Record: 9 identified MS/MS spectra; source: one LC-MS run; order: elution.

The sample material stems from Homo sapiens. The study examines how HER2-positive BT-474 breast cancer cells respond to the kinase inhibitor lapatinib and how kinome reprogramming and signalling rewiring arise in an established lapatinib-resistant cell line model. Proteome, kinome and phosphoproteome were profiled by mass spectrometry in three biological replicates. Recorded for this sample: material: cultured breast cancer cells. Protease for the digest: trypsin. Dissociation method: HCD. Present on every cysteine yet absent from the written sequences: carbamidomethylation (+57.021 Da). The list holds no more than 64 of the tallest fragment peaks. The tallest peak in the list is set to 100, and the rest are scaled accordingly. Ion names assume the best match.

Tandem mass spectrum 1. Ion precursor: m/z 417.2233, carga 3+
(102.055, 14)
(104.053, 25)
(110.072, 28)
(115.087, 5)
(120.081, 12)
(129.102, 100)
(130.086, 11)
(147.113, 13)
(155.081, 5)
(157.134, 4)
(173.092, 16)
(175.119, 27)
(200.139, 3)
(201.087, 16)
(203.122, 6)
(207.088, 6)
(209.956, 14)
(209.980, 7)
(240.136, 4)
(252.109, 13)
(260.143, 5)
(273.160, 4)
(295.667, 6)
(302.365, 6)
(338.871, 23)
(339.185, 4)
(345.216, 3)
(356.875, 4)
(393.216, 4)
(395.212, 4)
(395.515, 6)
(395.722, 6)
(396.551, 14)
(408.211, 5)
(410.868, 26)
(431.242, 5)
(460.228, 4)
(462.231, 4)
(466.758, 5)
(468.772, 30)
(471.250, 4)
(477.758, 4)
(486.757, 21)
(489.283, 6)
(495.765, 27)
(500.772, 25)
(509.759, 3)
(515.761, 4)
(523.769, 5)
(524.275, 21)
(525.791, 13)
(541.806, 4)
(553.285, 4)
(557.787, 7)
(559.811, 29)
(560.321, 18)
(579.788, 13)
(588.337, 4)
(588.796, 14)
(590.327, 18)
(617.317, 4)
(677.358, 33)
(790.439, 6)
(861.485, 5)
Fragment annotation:
102.055 → immonium E
104.053 → immonium M
129.102 → y1-H2O
130.086 → y1-NH3
147.113 → y1
260.143 → b2
295.667 → y5 2+
339.185 → y6 2+
395.722 → y7 2+
431.242 → y8 2+
460.228 → b4
486.757 → y9-H2O 2+
489.283 → y4
495.765 → y9 2+
523.769 → b9 2+
559.811 → y10 2+
590.327 → y5
677.358 → y6
790.439 → y7
861.485 → y8
Potential peptides:
1) MKEALSTERGK, 99%
Error: -1.2 ppm; Intensity explained: 43%; Taxon: Homo sapiens

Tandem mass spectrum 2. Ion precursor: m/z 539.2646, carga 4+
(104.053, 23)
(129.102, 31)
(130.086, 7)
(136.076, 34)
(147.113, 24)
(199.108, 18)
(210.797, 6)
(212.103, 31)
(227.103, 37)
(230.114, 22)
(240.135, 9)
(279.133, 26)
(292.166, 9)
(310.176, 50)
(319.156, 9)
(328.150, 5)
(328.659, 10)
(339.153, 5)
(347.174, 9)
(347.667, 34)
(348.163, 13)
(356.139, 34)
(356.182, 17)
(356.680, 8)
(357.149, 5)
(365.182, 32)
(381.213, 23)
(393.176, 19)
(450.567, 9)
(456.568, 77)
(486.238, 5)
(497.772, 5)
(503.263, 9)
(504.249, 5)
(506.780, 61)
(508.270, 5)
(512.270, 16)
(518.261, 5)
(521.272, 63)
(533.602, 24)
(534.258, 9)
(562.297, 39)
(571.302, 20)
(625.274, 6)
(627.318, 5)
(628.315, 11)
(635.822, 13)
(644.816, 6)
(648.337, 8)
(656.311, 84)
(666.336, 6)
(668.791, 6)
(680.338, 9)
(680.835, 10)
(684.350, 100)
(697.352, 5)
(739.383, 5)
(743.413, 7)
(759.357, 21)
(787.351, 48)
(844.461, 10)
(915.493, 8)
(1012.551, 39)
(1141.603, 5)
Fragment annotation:
104.053 → immonium M
129.102 → y1-H2O
130.086 → y1-NH3
147.113 → y1
199.108 → int(PE-CO)
212.103 → int(GGP)
227.103 → int(PE)
328.659 → b6 2+
456.568 → y14 3+
497.772 → y11-H2O 2+
506.780 → y11 2+
562.297 → y12-H2O 2+
571.302 → y12 2+
628.315 → a6
635.822 → y13 2+
656.311 → b6
684.350 → y14 2+
743.413 → y8
759.357 → a7
787.351 → b7
844.461 → y9
915.493 → y10
1012.551 → y11
1141.603 → y12
Potential peptides:
1) ARQENGMPEEPATTARGGPGK, 90%
Error: +0.4 ppm; Intensity explained: 56%; Taxon: Homo sapiens

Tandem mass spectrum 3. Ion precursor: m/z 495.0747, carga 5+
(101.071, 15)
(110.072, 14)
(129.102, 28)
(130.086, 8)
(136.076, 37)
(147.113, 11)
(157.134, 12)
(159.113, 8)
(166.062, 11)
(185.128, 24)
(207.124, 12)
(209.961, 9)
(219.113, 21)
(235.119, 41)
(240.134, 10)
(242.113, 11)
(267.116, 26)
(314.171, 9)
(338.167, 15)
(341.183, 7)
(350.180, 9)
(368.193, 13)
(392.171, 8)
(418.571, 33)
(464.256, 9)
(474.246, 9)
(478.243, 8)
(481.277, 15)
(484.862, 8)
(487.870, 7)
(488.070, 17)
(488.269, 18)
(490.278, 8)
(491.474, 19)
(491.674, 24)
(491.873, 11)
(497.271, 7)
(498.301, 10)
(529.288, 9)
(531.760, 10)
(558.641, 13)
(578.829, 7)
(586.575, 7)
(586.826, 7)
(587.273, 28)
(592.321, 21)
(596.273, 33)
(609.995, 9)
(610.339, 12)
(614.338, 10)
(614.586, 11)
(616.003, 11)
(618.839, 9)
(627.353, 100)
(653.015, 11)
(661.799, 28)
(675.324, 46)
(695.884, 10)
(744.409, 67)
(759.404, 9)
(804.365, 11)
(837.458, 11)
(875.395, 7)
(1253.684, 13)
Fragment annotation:
101.071 → a1
110.072 → immonium H
129.102 → y1-H2O
130.086 → y1-NH3
147.113 → y1
207.124 → int(PH-CO)
235.119 → int(PH)
240.134 → b2-NH3
368.193 → b3-NH3
418.571 → y11 3+
464.256 → y12 3+
481.277 → b4-NH3
491.474 → precursor-H2O 5+
491.674 → precursor-NH3 5+
491.873 → precursor-NH3 5+ isotope
498.301 → b4
529.288 → y9 2+
558.641 → y15 3+
578.829 → y10 2+
587.273 → y5-NH3
592.321 → y16 3+
616.003 → y17 3+
618.839 → y11-NH3 2+
627.353 → y11 2+
695.884 → y12 2+
744.409 → y13 2+
837.458 → y15 2+
1253.684 → y11
Potential peptides:
1) QKQLQATSVPHPVSRPLNNTQK, 90%
Error: -1.3 ppm; Intensity explained: 53%; Taxon: Homo sapiens

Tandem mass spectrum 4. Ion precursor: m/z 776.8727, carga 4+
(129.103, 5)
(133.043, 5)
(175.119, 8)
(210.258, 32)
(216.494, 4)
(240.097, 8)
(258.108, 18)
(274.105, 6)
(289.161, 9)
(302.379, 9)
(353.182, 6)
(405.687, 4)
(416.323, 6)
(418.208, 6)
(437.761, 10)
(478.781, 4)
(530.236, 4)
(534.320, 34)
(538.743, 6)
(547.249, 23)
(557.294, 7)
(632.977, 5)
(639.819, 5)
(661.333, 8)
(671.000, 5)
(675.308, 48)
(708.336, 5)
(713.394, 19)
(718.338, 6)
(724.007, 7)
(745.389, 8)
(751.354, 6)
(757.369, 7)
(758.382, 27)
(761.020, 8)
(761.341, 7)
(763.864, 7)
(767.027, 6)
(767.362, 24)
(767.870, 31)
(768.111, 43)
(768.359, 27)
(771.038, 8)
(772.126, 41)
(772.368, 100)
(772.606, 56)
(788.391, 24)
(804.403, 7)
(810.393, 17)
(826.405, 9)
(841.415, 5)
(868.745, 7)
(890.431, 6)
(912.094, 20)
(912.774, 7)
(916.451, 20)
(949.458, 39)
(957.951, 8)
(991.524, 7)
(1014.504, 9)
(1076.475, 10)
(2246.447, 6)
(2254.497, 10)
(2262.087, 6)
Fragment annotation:
133.043 → immonium C(cam)
175.119 → y1
240.097 → b2-H2O
258.108 → b2
289.161 → y2
353.182 → b3-H2O
418.208 → y3
530.236 → y8-NH3 2+
538.743 → y8 2+
547.249 → y4
675.308 → y5
772.126 → precursor-H2O 4+
772.368 → precursor-NH3 4+
788.391 → y6
810.393 → b21 3+
868.745 → y22 3+
916.451 → y7
949.458 → y24 3+
957.951 → b17 2+
1014.504 → b18 2+
1076.475 → y8
Potential peptides:
1) EQLEQAHSHRPSGKEEALCQLQEENR via the M+1 peak, 90%
Intensity explained: 44%; Taxon: Homo sapiens

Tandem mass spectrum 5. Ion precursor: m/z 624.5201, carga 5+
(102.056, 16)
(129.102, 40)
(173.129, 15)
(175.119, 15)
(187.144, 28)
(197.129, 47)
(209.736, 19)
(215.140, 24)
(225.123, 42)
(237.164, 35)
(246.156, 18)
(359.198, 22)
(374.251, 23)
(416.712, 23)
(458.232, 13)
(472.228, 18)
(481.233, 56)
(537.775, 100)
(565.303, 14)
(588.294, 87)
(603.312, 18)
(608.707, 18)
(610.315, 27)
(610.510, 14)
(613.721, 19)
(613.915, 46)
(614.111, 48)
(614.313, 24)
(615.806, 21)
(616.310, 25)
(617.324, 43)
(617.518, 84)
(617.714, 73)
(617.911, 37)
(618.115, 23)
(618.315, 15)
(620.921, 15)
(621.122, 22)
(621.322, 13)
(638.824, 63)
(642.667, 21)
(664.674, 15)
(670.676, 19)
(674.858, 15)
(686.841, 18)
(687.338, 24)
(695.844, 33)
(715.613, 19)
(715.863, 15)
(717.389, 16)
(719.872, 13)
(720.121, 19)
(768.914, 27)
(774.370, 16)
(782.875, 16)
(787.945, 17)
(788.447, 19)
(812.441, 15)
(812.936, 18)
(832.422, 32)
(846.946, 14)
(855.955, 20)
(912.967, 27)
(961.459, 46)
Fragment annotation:
102.056 → a1
175.119 → y1
215.140 → a2
225.123 → b2-H2O
237.164 → y4 2+
246.156 → y2
359.198 → y6 2+
374.251 → y3
416.712 → y7 2+
472.228 → y8-H2O 2+
481.233 → y8 2+
537.775 → y9 2+
588.294 → y10 2+
620.921 → precursor-H2O 5+
621.122 → precursor-NH3 5+
621.322 → precursor-NH3 5+ isotope
638.824 → y11 2+
686.841 → y12-H2O 2+
687.338 → y12-NH3 2+
695.844 → y12 2+
717.389 → y6
768.914 → b14-H2O 2+
774.370 → y14-NH3 2+
782.875 → y14 2+
812.441 → b15-H2O 2+
812.936 → b15-H2O 2+ isotope
832.422 → y7
855.955 → b16-H2O 2+
912.967 → b17-H2O 2+
961.459 → y8
Potential peptides:
1) [+42.0106]-SLLKKPDGVKESTESSNTTIEDEDVKAR, 90%
Error: -1.2 ppm; Intensity explained: 50%; Taxon: Homo sapiens

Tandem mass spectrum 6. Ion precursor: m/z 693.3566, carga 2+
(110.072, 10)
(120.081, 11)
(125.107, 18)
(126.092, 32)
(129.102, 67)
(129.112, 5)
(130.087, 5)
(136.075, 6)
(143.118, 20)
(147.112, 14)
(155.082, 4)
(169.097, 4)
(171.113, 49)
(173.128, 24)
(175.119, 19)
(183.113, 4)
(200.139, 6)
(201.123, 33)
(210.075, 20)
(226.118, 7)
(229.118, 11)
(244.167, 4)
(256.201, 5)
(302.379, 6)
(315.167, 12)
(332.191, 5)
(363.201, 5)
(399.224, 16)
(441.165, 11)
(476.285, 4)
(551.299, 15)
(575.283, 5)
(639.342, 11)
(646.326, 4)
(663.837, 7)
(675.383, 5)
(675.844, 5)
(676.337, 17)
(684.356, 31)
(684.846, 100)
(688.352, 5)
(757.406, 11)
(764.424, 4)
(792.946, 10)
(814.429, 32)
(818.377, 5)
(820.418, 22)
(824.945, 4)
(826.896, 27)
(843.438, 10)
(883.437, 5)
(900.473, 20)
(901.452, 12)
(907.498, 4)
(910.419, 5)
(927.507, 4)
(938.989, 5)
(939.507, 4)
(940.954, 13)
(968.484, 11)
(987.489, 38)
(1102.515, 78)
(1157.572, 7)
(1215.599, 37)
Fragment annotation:
120.081 → immonium F
129.112 → immonium R
136.075 → immonium Y
143.118 → a1
171.113 → b1
175.119 → y1
201.123 → int(LD-CO)
229.118 → int(LD)
256.201 → a2
363.201 → y3
399.224 → b3
476.285 → y4
639.342 → y5
684.356 → precursor-H2O 2+
684.846 → precursor-NH3 2+
843.438 → y7
883.437 → y8-NH3
910.419 → b8
987.489 → y9
1102.515 → y10
1215.599 → y11
Potential peptides:
1) [+42.0106]-KLDSGGFYITSR, 99%
Error: -0.0 ppm; Intensity explained: 50%; Taxon: Homo sapiens

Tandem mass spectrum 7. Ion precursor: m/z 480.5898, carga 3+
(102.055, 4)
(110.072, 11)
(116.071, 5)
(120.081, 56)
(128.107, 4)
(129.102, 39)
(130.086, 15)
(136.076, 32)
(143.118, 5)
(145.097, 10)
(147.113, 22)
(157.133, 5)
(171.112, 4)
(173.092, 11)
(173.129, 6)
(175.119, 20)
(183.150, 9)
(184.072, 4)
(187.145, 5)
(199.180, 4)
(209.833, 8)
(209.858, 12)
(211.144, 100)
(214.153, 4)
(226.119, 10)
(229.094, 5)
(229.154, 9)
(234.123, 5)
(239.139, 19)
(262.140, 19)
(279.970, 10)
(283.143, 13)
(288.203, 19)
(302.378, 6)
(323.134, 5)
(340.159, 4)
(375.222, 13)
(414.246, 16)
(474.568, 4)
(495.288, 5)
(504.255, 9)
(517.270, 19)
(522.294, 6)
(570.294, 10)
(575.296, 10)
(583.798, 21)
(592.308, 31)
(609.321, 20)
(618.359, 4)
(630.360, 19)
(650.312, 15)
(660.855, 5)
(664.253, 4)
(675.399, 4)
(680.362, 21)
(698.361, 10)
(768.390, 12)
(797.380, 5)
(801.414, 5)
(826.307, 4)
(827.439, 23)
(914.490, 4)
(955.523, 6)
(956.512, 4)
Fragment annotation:
116.071 → a1
120.081 → immonium F
129.102 → y1-H2O
130.086 → y1-NH3
147.113 → y1
229.154 → a2
239.139 → b2-H2O
262.140 → y2
375.222 → y3
504.255 → int(NNKF)
522.294 → y4
583.798 → y10-NH3 2+
592.308 → y10 2+
609.321 → y5
680.362 → y6
827.439 → y7
955.523 → y8
Potential peptides:
1) [+42.0106]-TLNNKFASFIDK, 99%
Error: +1.3 ppm; Intensity explained: 40%

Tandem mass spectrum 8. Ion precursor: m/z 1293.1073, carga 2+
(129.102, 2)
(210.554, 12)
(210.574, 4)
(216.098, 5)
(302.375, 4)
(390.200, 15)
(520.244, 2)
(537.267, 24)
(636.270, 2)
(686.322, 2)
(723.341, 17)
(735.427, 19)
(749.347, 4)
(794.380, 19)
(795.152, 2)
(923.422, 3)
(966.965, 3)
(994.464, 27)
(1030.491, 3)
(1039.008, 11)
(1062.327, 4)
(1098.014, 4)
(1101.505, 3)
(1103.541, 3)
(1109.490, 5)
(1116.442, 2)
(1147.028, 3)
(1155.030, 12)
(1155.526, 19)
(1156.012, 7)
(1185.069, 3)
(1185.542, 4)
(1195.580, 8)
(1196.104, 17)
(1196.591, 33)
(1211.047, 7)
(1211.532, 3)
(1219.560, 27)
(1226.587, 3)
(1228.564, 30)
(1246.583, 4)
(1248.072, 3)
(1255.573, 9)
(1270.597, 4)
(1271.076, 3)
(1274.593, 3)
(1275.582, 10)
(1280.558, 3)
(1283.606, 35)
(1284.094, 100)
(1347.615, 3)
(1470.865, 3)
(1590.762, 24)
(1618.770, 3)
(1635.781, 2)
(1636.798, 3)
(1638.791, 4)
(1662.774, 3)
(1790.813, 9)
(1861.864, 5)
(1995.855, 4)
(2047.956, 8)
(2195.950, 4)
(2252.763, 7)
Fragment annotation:
129.102 → y1-H2O
216.098 → b2
390.200 → y3
520.244 → y4-NH3
537.267 → y4
636.270 → b5
723.341 → y5
749.347 → b6
794.380 → y6
923.422 → y7
994.464 → y8
1030.491 → y17-NH3 2+
1039.008 → y17 2+
1098.014 → b18 2+
1103.541 → y18 2+
1109.490 → y9
1155.030 → b19 2+
1155.526 → b19 2+ isotope
1185.069 → y19 2+
1211.047 → b20-NH3 2+
1219.560 → b20 2+
1283.606 → precursor-H2O 2+
1284.094 → precursor-NH3 2+
1347.615 → b11
1590.762 → b13
1618.770 → y13-NH3
1635.781 → y13
1636.798 → y13 isotope
1790.813 → b15
1861.864 → b16
2047.956 → b17
Potential peptides:
1) SQYEQLAEQNRKDAEAWFNEK via the M+1 peak, 90%
Intensity explained: 64%; Taxon: Homo sapiens

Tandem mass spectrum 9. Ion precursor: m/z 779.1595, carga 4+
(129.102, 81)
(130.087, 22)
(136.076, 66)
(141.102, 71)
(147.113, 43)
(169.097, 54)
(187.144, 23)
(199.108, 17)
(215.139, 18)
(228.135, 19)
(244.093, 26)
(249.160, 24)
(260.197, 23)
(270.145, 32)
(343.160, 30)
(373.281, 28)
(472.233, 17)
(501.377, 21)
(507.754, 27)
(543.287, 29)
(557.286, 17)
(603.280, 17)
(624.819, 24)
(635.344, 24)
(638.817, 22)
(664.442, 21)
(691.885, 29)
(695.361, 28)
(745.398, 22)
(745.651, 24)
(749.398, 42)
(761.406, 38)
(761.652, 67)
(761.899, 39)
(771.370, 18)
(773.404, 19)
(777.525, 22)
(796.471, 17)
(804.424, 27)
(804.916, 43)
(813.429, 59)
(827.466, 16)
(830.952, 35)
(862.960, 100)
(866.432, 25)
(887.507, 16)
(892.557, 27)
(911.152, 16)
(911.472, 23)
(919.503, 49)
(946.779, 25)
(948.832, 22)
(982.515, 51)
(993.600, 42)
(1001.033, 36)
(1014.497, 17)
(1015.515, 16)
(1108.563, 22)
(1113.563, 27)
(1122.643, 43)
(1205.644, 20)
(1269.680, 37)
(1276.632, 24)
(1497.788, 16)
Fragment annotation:
129.102 → y1-H2O
130.087 → y1-NH3
136.076 → immonium Y
141.102 → a2
147.113 → y1
169.097 → b2
187.144 → y3 2+
199.108 → int(PT)
215.139 → int(TI)
228.135 → int(VQ)
244.093 → int(QD)
260.197 → y2
270.145 → b3
343.160 → int(VQD)
373.281 → y3
501.377 → y4
507.754 → b9 2+
557.286 → b10 2+
635.344 → y10 2+
638.817 → b11 2+
664.442 → y5
691.885 → y11 2+
695.361 → b12 2+
749.398 → y12 2+
761.406 → y25 4+
761.652 → y25 4+ isotope
761.899 → y25 4+ 2nd isotope
771.370 → b7
777.525 → y6
804.424 → y13-H2O 2+
804.916 → y13-NH3 2+
813.429 → y13 2+
862.960 → y14 2+
866.432 → b15 2+
887.507 → y15-CH4SO 2+
892.557 → y7
919.503 → y15 2+
948.832 → y23 3+
982.515 → y24 3+
993.600 → y8
1001.033 → y16 2+
1014.497 → b9
1113.563 → b10
1122.643 → y9
1269.680 → y10
1276.632 → b11
1497.788 → y12
Potential peptides:
1) APTIEQMKDVYIVQDLM[+15.9949]ETDLYKLLK, 99%
Error: +0.4 ppm; Intensity explained: 82%; Taxon: Homo sapiens